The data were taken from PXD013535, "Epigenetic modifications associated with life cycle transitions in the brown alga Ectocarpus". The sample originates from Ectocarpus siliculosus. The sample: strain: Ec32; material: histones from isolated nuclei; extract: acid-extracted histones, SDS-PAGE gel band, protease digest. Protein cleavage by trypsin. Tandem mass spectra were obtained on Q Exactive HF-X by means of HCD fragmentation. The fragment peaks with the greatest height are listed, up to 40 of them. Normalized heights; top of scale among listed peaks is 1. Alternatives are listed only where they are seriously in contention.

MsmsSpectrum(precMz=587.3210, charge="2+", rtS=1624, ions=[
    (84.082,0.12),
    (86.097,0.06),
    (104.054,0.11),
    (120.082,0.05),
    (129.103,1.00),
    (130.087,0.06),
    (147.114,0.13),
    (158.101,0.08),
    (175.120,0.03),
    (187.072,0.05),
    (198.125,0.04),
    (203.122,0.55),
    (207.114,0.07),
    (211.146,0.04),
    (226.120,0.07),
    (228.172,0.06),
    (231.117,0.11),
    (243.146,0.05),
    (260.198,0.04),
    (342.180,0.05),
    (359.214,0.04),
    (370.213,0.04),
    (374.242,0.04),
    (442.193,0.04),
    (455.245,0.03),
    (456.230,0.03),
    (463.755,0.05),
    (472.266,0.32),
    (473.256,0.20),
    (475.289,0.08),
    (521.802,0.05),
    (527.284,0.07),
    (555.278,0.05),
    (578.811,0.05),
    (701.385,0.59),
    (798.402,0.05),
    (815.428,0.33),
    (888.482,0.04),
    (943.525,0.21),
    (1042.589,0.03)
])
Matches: {"MVKNPETNLK": "99%"}
Molecular formula: C50H88N14O16S
Calculated monoisotopic mass: 1172.6223 Da
Intensity explained: 88%
Protein: Glyceraldehyde-3-phosphate dehydrogenase (GAP, D7FSU9)
Residues: 64-73
Taxon: Ectocarpus siliculosus
Termini: one end was not made by the enzyme
Order taken from the database: P5-E6
Fragment annotation:
84.082 immonium K-NH3
86.097 immonium L/I
104.054 immonium M
129.103 y1-H2O
130.087 y1-NH3
147.114 y1
203.122 a2
228.172 internal VK
231.117 b2
243.146 internal KN
260.198 y2
359.214 b3
374.242 y3
442.193 internal NPET
455.245 b4-H2O
456.230 b4-NH3
463.755 y8-NH3++
472.266 y8++
473.256 b4
475.289 y4
521.802 y9++
555.278 internal PETNL
578.811 p-NH3++
701.385 y6
798.402 y7-NH3
815.428 y7
943.525 y8
1042.589 y9